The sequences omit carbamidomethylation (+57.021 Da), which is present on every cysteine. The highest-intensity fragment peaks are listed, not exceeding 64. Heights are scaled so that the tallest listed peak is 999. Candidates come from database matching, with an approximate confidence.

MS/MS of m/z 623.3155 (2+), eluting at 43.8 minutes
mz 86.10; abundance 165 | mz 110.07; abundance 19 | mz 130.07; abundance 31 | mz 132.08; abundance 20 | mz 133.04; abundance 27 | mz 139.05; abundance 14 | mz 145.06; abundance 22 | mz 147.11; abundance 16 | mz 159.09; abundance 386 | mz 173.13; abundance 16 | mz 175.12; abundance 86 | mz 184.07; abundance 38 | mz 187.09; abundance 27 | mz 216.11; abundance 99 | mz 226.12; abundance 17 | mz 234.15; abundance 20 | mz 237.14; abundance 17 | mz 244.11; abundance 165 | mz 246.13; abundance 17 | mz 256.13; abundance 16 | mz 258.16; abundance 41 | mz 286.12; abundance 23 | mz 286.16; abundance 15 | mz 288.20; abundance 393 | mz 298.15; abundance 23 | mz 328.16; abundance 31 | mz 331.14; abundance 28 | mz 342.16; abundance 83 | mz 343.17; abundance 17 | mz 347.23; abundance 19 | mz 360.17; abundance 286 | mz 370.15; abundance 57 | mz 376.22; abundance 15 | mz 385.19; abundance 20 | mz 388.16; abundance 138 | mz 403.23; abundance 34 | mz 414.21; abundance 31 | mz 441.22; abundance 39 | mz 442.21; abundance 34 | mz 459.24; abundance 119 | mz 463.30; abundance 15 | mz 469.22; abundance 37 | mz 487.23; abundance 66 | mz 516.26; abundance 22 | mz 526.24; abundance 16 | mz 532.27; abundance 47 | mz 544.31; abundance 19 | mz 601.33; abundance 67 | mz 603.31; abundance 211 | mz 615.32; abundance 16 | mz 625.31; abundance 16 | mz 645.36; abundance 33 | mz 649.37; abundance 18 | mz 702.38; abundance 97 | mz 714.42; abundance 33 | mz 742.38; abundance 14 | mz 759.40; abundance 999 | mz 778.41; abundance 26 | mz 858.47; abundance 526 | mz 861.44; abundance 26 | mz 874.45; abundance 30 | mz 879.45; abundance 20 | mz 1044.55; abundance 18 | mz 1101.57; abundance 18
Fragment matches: 175.12 y1, 288.20 y2, 403.23 y3, 532.27 y4, 603.31 y5, 702.38 y6, 759.40 y7, 858.47 y8, 1044.55 y9, 1101.57 y10, 145.06 b2, 388.16 b4, 487.23 b5, 742.38 y7-17, 184.07 b3-18, 370.15 b4-18, 469.22 b5-18, 526.24 b6-18, 625.31 b7-18, 360.17 a4, 459.24 a5, 216.11 int GW-28, 244.11 int GW, 258.16 int WV-28, 286.16 int WV, 331.14 int SGW, 343.17 int GWV, 86.10 Imm-L/I, 159.09 Imm-W
Peptide: GSGWVGVAEDIR
Assignment confidence: 0.99
Elemental formula: C54H84N16O18 | Cleavages seen: 10 of 11 | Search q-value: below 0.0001 | Taxon: Photorhabdus laumondii | Order not fixed by the main ion series: G1-S2
Apparently also in the isolation window: HVLLADETICIGPAASAK, charge 3, m/z 622.67; its peaks: 147.11 y1, 237.14 b2, 376.22 y4, 463.30 b4, 544.31 y6, 601.33 y7, 649.37 b6, 714.42 y8, 778.41 b7, 874.45 y9, 879.45 b8

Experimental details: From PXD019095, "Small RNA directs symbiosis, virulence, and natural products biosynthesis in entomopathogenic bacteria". This sample is of Photorhabdus laumondii origin. The proteins were cleaved with trypsin. For these measurements the instrument was Q Exactive.